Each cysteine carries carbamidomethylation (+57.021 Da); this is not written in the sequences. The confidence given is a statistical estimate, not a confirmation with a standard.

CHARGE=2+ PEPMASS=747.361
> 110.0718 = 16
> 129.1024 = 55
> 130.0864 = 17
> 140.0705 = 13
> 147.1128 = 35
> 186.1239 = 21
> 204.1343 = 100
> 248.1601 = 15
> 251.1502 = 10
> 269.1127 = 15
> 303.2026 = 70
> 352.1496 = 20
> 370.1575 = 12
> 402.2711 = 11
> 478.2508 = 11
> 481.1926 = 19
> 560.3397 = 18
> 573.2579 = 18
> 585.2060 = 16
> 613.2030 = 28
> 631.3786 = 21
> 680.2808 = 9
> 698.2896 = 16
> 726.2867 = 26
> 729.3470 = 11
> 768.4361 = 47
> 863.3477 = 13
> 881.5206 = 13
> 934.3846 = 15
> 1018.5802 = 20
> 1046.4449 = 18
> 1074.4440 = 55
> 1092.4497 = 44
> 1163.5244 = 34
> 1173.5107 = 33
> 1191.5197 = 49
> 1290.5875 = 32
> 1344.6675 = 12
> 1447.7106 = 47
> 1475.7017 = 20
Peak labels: 147.1128 -> y1, 204.1343 -> y2, 303.2026 -> y3, 402.2711 -> y4, 560.3397 -> y6, 631.3786 -> y7, 768.4361 -> y8, 881.5206 -> y9, 1018.5802 -> y10, 613.2030 -> b6, 726.2867 -> b7, 863.3477 -> b8, 934.3846 -> b9, 1092.4497 -> b11, 1191.5197 -> b12, 1290.5875 -> b13, 129.1024 -> y1-H2O, 130.0864 -> y1-NH3, 186.1239 -> y2-H2O, 1344.6675 -> y14-H2O, 1074.4440 -> b11-H2O, 1173.5107 -> b12-H2O, 585.2060 -> a6, 698.2896 -> a7, 1163.5244 -> a12, 251.1502 -> HI internal, 110.0718 -> imm(H)
Leading candidate: MS[Formyl]GGDHIHAGTVVGK, tentative; alternatively [Formyl]-MSGGDHIHAGTVVGK, tentative
Precursor neutral mass: 1492.707 Da

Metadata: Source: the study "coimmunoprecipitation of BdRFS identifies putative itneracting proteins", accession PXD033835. The sample was obtained from Brachypodium distachyon. Conditions of this sample: material: leaf; health: healthy; extract: co-immunoprecipitation eluate, in-gel trypsin digest. Proteolysis was carried out with trypsin. Instrument of acquisition: Q Exactive HF. Where isotope peaks gave a fragment's charge, it was converted to its singly charged m/z.